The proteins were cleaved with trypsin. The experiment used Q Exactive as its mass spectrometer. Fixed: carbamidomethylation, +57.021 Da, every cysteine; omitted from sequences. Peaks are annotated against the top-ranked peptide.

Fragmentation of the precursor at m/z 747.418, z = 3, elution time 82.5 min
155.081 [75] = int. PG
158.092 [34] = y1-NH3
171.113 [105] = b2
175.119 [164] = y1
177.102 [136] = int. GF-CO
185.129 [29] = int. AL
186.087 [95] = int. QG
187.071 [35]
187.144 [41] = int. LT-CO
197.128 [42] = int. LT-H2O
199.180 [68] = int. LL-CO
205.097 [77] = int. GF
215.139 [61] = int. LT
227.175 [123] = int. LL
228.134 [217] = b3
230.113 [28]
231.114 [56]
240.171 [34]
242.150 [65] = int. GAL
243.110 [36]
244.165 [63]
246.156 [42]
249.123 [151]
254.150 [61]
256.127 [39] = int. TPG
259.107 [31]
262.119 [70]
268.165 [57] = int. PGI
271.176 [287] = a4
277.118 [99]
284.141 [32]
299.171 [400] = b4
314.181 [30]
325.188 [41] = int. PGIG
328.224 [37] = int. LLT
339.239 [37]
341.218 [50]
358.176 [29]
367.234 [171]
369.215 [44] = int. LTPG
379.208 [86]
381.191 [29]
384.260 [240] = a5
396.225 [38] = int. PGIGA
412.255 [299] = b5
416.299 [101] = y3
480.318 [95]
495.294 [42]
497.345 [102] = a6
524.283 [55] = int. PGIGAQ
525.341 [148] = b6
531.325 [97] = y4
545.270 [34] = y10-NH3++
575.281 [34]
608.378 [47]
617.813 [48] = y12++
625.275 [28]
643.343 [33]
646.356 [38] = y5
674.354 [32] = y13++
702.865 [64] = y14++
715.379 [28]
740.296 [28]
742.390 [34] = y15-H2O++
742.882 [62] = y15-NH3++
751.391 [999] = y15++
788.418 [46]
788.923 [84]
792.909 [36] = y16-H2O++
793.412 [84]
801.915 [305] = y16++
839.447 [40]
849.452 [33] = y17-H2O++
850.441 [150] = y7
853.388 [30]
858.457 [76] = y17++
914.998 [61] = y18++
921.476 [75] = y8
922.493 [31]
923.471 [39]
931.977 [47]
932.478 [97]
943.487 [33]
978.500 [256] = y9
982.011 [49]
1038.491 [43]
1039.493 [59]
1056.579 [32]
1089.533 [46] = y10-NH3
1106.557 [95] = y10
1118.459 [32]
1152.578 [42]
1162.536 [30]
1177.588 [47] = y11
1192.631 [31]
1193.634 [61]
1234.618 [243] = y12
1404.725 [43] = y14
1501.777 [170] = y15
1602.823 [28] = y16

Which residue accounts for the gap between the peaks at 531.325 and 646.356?
The gap is 115.031, which matches aspartate (D), residue mass 115.027.

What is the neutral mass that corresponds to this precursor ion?
Neutral mass: 2239.232 Da; formula: (m/z − 1.00728) × 3.

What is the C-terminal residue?
Residue: arginine (R).

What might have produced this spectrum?
1. LGGALLLTPGIGAQGAGFDDLKR [99%]

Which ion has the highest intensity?
Peak m/z 751.391 -> y15++: the last 15 residues (PGIGAQGAGFDDLKR), charge 2+.